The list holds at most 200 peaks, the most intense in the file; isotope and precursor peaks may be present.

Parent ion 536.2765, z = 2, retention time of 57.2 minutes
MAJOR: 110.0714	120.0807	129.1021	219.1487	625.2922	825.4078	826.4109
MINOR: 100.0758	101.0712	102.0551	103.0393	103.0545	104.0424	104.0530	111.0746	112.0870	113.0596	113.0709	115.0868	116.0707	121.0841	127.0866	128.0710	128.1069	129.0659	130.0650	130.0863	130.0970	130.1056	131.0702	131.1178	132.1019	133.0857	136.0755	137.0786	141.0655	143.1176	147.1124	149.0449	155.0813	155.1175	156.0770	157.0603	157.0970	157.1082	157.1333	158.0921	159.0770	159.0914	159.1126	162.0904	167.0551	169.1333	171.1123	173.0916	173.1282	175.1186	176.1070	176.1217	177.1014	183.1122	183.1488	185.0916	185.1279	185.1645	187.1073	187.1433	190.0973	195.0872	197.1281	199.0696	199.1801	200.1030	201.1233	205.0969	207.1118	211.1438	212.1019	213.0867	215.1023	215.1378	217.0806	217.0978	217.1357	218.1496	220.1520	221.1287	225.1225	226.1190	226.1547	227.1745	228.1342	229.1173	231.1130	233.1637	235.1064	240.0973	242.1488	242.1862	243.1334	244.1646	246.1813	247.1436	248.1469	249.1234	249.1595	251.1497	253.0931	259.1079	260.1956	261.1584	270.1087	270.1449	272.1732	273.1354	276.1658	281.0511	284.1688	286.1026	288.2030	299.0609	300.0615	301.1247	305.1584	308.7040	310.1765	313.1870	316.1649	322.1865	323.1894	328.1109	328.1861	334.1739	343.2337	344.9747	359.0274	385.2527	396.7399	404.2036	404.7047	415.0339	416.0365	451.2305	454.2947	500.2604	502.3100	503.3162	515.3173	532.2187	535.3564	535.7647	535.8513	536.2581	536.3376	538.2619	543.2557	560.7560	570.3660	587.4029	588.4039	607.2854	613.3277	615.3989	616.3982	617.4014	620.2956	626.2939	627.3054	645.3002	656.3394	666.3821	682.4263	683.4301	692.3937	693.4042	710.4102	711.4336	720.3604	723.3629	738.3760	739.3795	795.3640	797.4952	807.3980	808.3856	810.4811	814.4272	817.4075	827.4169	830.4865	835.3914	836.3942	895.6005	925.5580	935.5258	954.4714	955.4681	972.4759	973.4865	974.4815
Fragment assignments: y1 +R = 175.1186, y2 +F = 322.1865, y3 +E = 451.2305, y4 +S = 538.2619, y5 +S = 625.2922, y6 +L = 738.3760, y7 +S = 825.4078, y8 +F = 972.4759, b2 +VF = 247.1436, b3 +S = 334.1739, y1-H2O = 157.1082, y1-NH3 = 158.0921, y2-NH3 = 305.1584, y5-H2O = 607.2854, y6-H2O = 720.3604, y7-H2O = 807.3980, y7-NH3 = 808.3856, y7-H2O^2+ = 404.2036, y8-H2O = 954.4714, b3-H2O = 316.1649, a2 = 219.1487, int(SL-CO) = 173.1282, int(SL-H2O) = 183.1122, int(SE-H2O) = 199.0696, int(SL) = 201.1233, int(FS-CO) = 207.1118, int(SE) = 217.0806, int(FS-H2O) = 217.0978, int(FS) = 235.1064, immonium E = 102.0551, immonium R-NH3 = 112.0870, immonium F = 120.0807, immonium F isotope = 121.0841, y1 isotope = 176.1217, a2 isotope = 220.1520, b2 isotope = 248.1469, y2 isotope = 323.1894, y7-H2O^2+ isotope = 404.7047, y5 isotope = 626.2939, y6 isotope = 739.3795, y7 isotope = 826.4109, y7 2nd isotope = 827.4169, y8-H2O isotope = 955.4681, y8 isotope = 973.4865, y8 2nd isotope = 974.4815
Candidate: VFSLSSEFR
ID confidence: high, 99%
Could also be: none close
Modifications: none
Monoisotopic mass: 1070.5397 Da
Mass error: -1.1 ppm
Share of listed intensity explained: 49%
Bonds covered: 8 of 8
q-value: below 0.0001
Source protein: U5 small nuclear ribonucleoprotein 200 kDa helicase (Brr2, Q9VUV9)
Location: 1017-1025
Organism: Drosophila melanogaster
Measured neutral mass: 1070.538 Da
Order not shown by the fragments: none

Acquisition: The sample is from Drosophila melanogaster. The proteins underwent trypsin digestion. Run on Q Exactive, fragmented with HCD.